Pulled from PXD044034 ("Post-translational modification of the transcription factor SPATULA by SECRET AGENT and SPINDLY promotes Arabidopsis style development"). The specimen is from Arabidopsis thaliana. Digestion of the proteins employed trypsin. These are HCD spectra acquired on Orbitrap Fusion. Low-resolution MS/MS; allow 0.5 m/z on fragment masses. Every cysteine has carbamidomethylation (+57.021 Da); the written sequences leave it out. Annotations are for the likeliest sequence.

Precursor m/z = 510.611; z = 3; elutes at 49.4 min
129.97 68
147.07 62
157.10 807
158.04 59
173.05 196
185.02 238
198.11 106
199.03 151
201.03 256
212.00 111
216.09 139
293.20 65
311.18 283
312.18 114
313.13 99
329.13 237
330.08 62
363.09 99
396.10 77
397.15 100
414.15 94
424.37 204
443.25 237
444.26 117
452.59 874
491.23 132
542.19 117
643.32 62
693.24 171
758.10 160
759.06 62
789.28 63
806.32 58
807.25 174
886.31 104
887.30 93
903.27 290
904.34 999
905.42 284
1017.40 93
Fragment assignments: 147.07 (y1), 363.09 (y3), 491.23 (y4), 693.24 (y6), 807.25 (y7), 904.34 (y8), 452.59 (y8^2), 1017.40 (y9), 185.02 (b2), 129.97 (y1-17), 789.28 (y7-18), 886.31 (y8-18), 157.10 (a2), 905.42 (y8 13C)
Shortlist:
  ALQSLIPNSN[Deamidated]KTDK - high, 90%
  ALQSLIPN[Deamidated]SNKTDK - very low, 5%
Modifications: deamidation on N10
Calculated monoisotopic mass: 1528.8097 Da
Intensity explained: 54%
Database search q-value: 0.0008
Observed mass: 1528.811 Da